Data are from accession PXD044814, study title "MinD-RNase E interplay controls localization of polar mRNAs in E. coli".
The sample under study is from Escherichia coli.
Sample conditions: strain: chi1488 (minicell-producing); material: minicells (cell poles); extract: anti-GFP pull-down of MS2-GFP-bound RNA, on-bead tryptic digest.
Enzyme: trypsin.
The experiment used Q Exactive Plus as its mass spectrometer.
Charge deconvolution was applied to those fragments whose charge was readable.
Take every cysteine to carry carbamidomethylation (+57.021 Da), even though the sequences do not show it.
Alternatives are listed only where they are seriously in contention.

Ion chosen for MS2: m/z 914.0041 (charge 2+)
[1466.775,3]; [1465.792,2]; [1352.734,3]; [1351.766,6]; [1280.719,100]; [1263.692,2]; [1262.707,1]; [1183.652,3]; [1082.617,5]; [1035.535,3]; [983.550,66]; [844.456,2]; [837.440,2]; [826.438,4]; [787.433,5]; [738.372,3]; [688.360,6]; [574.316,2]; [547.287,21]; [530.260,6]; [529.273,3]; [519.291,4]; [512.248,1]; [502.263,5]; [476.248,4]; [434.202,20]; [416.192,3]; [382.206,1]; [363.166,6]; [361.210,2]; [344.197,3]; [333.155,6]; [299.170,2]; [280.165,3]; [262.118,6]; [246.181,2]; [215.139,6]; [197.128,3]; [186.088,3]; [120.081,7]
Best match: ITFNAPTVPVVNNVDVK
Confidence: secure, 99%
Other candidates: none in contention
Explained intensity: 92%
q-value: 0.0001
From protein: Malonyl CoA-acyl carrier protein transacylase (fabD, Q8X8I7)
Location: 219-235
Taxon: Escherichia coli
Ion assignments: 120.08 (Imm-F), 186.09 (internal NA), 197.13 (b2-H2O), 215.14 (b2), 246.18 (y2), 262.12 (internal FN), 333.16 (internal FNA), 344.20 (b3-H2O), 361.21 (y3), 363.17 (internal TFN), 434.20 (internal TFNA), 476.25 (b4), 519.29 (a5), 529.27 (b5-H2O), 530.26 (b5-NH3), 547.29 (b5), 574.32 (y5), 688.36 (y6), 787.43 (y7), 826.44 (b8-H2O), 844.46 (b8), 983.55 (y9), 1082.62 (y10), 1183.65 (y11), 1262.71 (y12-H2O), 1263.69 (y12-NH3), 1280.72 (y12), 1351.77 (y13), 1465.79 (y14), 1466.78 (b14)